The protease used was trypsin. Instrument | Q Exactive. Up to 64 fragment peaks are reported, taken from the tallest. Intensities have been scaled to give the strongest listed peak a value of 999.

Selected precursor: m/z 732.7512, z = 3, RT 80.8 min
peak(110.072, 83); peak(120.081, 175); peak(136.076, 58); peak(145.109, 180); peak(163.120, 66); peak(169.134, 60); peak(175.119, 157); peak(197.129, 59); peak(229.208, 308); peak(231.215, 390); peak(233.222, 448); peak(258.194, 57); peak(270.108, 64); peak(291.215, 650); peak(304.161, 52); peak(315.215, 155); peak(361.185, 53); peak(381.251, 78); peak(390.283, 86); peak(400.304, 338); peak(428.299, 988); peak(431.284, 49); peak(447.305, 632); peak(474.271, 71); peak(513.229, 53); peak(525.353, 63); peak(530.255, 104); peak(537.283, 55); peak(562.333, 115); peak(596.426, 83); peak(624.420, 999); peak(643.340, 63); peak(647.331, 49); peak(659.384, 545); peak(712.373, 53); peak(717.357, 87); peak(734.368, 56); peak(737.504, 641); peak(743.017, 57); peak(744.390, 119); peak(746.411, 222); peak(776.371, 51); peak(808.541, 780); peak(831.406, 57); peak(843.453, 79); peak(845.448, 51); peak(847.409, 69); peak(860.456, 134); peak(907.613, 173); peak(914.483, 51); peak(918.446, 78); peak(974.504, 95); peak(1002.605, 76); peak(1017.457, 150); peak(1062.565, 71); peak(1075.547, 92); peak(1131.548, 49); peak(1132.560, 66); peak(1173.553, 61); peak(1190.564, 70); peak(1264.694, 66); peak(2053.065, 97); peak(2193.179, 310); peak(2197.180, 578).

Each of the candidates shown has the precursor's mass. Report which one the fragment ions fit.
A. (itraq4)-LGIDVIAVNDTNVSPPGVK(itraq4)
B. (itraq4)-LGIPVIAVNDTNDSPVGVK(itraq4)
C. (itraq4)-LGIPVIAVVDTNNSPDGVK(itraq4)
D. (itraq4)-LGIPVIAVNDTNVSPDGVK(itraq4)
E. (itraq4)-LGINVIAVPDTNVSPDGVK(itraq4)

C

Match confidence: 0.99
Assignments: 624.420 (b5), 428.299 (b3), 808.541 (b7), 291.215 (y1), 737.504 (b6), 447.305 (y3), 659.384 (y5), 400.304 (a3), 746.411 (y6), 145.109 (intact tag), 907.613 (b8), 315.215 (b2), 860.456 (y7), 562.333 (y4), 974.504 (y8), 1075.547 (y9), 390.283 (y2), 596.426 (a5), 381.251 (int(PVIA)), 270.108 (int(PDG)), 525.353 (b4), 1173.553 (y10-NH3), 169.134 (int(PV-CO)), 197.129 (int(PV)), 258.194 (b1)